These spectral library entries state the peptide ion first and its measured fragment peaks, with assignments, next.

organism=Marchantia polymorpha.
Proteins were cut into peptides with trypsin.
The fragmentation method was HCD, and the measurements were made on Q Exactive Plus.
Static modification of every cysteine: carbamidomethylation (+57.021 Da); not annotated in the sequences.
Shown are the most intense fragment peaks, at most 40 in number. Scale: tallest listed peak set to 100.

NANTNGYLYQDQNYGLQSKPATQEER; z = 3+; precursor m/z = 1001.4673
141.065[8], 158.092[34] "a2", 175.118[11] "y1", 186.087[47] "b2", 216.098[17] "int NT", 283.103[8] "b3-NH3"
300.129[15] "b3", 304.161[13] "y2", 401.178[15] "b4", 555.214[17] "b6-NH3", 672.354[9] "y12++", 701.257[9]
718.277[11] "b7-NH3", 753.872[9] "y13++", 810.902[12] "y14++", 814.330[7], 830.397[100] "y7", 866.412[10] "y15-NH3++"
874.930[16] "y15++", 932.442[30] "y16++", 958.489[11] "y8", 987.958[20] "y17-NH3++", 995.794[8] "precursor-NH3+++", 996.472[37] "y17++"
1045.525[21] "y9", 1069.493[8] "y18-NH3++", 1078.003[81] "y18++", 1126.037[8] "y19-NH3++", 1134.545[64] "y19++", 1173.584[10] "y10"
1216.076[22] "y20++", 1217.062[8], 1244.594[42] "y21++", 1293.103[9] "y22-NH3++", 1301.618[29] "y22++", 1343.663[22]
1352.140[19] "y23++", 1400.649[7] "y24-NH3++", 1401.132[8], 1409.156[10] "y24++"
Probability correct: 0.99

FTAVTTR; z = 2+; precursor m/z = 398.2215
104.053[9], 120.081[100] "imm(F)", 129.102[8], 130.086[4], 136.076[13], 143.118[9]
147.113[5], 158.100[6], 173.092[5] "int TA", 175.119[28] "y1", 176.107[42], 186.091[5]
193.097[11], 203.121[24], 221.128[41] "a2", 231.113[24] "b2-H2O", 237.087[9], 249.123[13] "b2"
290.146[9], 302.150[8] "b3-H2O", 360.189[6] "y3-NH3", 370.650[8], 377.214[20] "y3", 379.655[14]
387.196[5], 388.655[5], 419.187[7], 458.231[5], 476.282[25] "y4", 477.191[5]
499.298[10], 500.301[13], 505.186[5], 532.272[10], 547.319[86] "y5", 563.296[5]
564.299[9], 599.371[4], 648.367[34] "y6", 658.351[7]
Probability correct: 0.99